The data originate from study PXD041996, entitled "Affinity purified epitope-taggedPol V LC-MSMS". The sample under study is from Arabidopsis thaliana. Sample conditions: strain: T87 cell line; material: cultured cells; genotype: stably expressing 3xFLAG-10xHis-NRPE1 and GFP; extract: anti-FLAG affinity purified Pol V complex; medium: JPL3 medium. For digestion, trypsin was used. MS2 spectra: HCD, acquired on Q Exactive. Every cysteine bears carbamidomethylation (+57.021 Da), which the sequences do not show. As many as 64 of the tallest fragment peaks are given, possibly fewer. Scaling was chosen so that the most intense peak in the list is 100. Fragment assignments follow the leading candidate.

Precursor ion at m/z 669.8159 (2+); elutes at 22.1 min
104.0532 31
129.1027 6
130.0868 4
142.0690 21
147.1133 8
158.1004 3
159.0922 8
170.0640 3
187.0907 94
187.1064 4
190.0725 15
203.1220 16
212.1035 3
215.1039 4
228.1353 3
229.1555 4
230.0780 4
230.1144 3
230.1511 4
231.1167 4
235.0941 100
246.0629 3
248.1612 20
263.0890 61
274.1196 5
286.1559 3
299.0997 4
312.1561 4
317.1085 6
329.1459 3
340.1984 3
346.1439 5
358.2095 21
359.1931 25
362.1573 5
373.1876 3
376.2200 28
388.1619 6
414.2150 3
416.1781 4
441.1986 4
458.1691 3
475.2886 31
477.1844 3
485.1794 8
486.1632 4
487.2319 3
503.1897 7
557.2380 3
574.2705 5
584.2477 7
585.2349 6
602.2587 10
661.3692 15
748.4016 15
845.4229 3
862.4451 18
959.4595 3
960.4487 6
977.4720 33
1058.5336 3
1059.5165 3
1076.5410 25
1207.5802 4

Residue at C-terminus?
The residue is lysine (K).

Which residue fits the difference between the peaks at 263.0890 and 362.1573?
Peak-to-peak difference 99.0683; matches valine (V), residue mass 99.0684.

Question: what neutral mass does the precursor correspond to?
The value is 1337.617 Da, the product of (m/z − 1.00728) and 2.

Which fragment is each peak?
[(104.05, "imm(M)"), (129.10, "y1-H2O"), (130.09, "y1-NH3"), (147.11, "y1"), (159.09, "imm(W)"), (187.11, "internal VD-CO"), (203.12, "internal MV-CO"), (212.10, "internal QT-H2O"), (215.10, "internal VD"), (228.14, "internal VQ"), (230.08, "internal DN"), (230.11, "internal QT"), (230.15, "y2-H2O"), (231.12, "internal MV"), (235.09, "a2"), (248.16, "y2"), (263.09, "b2"), (274.12, "internal SW"), (286.16, "internal WV"), (299.10, "internal DNS-H2O"), (317.11, "internal DNS"), (329.15, "internal VDN"), (346.14, "internal MVD"), (358.21, "y3-H2O"), (359.19, "y3-NH3"), (362.16, "b3"), (373.19, "internal SWV"), (376.22, "y3"), (388.16, "internal NSW"), (414.22, "internal WVQ"), (416.18, "internal VDNS"), (475.29, "y4"), (477.18, "b4"), (487.23, "internal NSWV"), (503.19, "internal DNSW"), (661.37, "y5"), (748.40, "y6"), (845.42, "y7-NH3"), (862.45, "y7"), (959.46, "y8-H2O"), (960.45, "y8-NH3"), (977.47, "y8"), (1058.53, "y9-H2O"), (1059.52, "y9-NH3"), (1076.54, "y9"), (1207.58, "y10")]

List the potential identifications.
MMVDNSWVQTK (prob. 99%)

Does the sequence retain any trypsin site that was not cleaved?
There are none.